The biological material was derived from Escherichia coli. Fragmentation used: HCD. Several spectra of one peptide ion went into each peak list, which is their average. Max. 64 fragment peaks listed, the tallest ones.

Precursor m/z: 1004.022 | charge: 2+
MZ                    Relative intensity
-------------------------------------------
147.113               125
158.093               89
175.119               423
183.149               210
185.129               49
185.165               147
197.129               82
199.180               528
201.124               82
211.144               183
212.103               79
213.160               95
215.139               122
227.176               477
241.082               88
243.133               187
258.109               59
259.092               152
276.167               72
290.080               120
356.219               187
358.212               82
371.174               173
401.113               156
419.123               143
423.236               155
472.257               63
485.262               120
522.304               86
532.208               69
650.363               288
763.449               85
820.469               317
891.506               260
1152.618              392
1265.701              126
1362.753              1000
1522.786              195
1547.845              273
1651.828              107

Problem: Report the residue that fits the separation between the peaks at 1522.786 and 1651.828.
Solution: The spacing comes out at 129.042. That corresponds to glutamate (E), residue mass 129.043.

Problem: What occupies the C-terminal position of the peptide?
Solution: Arginine, R.

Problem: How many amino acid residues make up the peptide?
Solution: Length: 18 residues.

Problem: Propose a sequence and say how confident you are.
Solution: LLEEC(cam)PLFNAGIGAVFTR - 0.99

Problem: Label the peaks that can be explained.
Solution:
m/z 1362.753: y(13)
m/z 199.180: a(2)
m/z 227.176: b(2)
m/z 175.119: y(1)
m/z 1152.618: y(11)
m/z 820.469: y(8)
m/z 650.363: y(6)
m/z 891.506: y(9)
m/z 183.149: internal-PL-CO
m/z 1522.786: y(14)
m/z 356.219: b(3)
m/z 243.133: internal-LE
m/z 211.144: internal-PL
m/z 371.174: internal-C(cam)PL
m/z 401.113: internal-EEC(cam)-H2O
m/z 423.236: y(3)
m/z 259.092: internal-EE
m/z 419.123: internal-EEC(cam)
m/z 1265.701: y(12)
m/z 215.139: internal-LE-CO
m/z 485.262: b(4)
m/z 290.080: internal-EC(cam)
m/z 1651.828: y(15)
m/z 158.093: y(1)-NH3
m/z 241.082: internal-EE-H2O
m/z 522.304: y(4)
m/z 763.449: y(7)
m/z 358.212: internal-PLF
m/z 276.167: y(2)
m/z 532.208: internal-LEEC(cam)
m/z 472.257: internal-PLFN

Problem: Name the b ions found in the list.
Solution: b2, b3 and b4.

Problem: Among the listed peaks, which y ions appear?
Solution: y1, y2, y3, y4, y6, y7, y8, y9, y11, y12, y13, y14 and y15.